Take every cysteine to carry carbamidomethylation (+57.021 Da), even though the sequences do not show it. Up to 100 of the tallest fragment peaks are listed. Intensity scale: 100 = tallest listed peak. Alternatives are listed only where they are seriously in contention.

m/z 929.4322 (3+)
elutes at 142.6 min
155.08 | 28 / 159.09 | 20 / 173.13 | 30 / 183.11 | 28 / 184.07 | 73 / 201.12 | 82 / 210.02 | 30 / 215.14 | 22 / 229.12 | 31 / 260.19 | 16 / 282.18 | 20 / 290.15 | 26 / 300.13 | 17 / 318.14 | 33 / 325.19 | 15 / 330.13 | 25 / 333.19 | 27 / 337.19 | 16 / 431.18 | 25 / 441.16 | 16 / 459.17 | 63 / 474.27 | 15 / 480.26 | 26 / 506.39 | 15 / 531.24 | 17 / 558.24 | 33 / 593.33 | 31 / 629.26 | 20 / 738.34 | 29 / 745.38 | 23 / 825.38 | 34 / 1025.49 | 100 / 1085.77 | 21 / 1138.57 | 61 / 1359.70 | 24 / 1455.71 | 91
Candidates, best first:
1) N(deam)DVEVAQFQNNAPGYLSLSEEFWK, probability 0.85
Molecular formula: C126H180N30O42; Theoretical neutral mass: 2785.2871 Da; Error: -4.4 ppm; Intensity explained: 68%; Measured neutral mass: 2785.275 Da
Ion assignments: 155.08 [PG internal] | 159.09 [imm. W] | 173.13 [LS-CO internal] | 183.11 [LS-H2O internal] | 201.12 [LS internal] | 229.12 [VE internal] | 300.13 [NNA internal] | 318.14 [PGY internal] | 330.13 [b3] | 333.19 [y2] | 431.18 [a4] | 441.16 [b4-H2O] | 459.17 [b4] | 480.26 [y3] | 558.24 [b5] | 738.34 [y5] | 825.38 [y6] | 1025.49 [y8] | 1138.57 [y9] | 1455.71 [y12]

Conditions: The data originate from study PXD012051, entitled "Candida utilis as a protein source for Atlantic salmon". The sample comes from Salmo salar. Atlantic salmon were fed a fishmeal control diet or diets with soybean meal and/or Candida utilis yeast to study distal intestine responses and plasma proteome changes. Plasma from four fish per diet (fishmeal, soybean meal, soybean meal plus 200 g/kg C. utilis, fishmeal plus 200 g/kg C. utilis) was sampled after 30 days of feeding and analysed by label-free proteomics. Conditions of this sample: material: blood plasma. Digestion was done with trypsin. Tandem mass spectra were obtained on Q Exactive.